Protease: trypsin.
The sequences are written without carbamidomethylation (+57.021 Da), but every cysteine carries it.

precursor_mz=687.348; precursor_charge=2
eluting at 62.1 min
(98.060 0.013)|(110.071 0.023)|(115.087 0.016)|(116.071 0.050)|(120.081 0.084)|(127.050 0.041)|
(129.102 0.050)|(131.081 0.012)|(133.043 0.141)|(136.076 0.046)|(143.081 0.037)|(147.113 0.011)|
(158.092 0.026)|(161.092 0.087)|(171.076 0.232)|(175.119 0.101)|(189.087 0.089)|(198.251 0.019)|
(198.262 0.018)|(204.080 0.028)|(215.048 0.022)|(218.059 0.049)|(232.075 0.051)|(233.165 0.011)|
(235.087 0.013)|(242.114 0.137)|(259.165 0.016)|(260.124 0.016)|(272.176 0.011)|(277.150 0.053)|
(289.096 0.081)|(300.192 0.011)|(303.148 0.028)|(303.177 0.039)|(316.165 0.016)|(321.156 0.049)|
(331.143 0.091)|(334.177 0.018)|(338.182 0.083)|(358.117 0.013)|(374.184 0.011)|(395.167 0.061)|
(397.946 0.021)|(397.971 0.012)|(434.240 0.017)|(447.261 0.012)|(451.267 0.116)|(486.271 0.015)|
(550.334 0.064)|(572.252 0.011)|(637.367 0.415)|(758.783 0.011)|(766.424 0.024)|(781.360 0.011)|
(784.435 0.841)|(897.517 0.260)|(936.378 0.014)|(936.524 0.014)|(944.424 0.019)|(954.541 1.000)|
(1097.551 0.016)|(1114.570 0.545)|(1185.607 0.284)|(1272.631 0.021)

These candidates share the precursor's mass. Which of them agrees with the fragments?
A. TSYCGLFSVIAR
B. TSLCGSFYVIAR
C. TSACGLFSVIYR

Candidate C. Match counts for b and y ions: 4 for A, 4 for B and 13 for C.

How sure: 99%
Labelled peaks: 120.081 -> Imm-F, 133.043 -> Imm-C(cam), 136.076 -> Imm-Y, 158.092 -> y1-NH3, 161.092 -> a2, 171.076 -> b2-H2O, 175.119 -> y1, 189.087 -> b2, 204.080 -> internal AC-CO, 218.059 -> internal CG, 232.075 -> internal AC, 242.114 -> b3-H2O, 260.124 -> b3, 289.096 -> internal ACG, 300.192 -> internal SVI, 316.165 -> internal FSV-H2O, 321.156 -> y2-NH3, 331.143 -> internal CGL, 334.177 -> internal FSV, 338.182 -> y2, 434.240 -> y3-NH3, 447.261 -> internal LFSV, 451.267 -> y3, 550.334 -> y4, 572.252 -> b6-H2O, 637.367 -> y5, 766.424 -> y6-H2O, 784.435 -> y6, 897.517 -> y7, 936.524 -> y8-H2O, 954.541 -> y8, 1097.551 -> y9-NH3, 1114.570 -> y9, 1185.607 -> y10, 1272.631 -> y11